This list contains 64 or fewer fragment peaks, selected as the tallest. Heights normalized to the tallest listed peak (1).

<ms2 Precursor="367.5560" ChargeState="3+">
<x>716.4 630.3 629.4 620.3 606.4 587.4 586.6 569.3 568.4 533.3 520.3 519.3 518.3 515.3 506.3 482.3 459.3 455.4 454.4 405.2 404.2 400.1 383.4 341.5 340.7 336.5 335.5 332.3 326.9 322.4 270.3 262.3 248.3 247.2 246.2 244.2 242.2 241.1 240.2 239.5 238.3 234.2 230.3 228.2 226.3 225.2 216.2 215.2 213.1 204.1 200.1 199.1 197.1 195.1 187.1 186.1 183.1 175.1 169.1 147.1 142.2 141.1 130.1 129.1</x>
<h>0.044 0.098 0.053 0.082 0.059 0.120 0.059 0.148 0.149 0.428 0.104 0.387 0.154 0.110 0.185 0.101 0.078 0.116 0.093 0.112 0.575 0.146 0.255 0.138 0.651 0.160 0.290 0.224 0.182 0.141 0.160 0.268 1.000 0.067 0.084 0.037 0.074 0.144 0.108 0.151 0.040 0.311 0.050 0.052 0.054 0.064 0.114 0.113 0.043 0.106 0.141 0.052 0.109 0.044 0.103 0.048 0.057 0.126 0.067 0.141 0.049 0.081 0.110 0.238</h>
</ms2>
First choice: RIIK[+57.0215]ETQR, 65% or [+57.0215]-RIIKETQR, 20%
The fragments leave the site open.
Observed mass: 1099.646 Da
Fragment assignments under the best match: [(175.1, "y1"), (270.3, "b2"), (383.4, "b3"), (404.2, "y3"), (405.2, "y3 isotope"), (533.3, "y4"), (568.4, "b4")]

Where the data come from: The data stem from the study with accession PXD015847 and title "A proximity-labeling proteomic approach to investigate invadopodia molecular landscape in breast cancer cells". Sample: Homo sapiens. Experimental condition: strain: MDA-MB-231; material: cells; extract: avidin pulldown of biotinylated proteins. The digestion used trypsin. What were the spectra measured on? LTQ Orbitrap Velos. Low-resolution MS/MS; allow 0.5 m/z on fragment masses.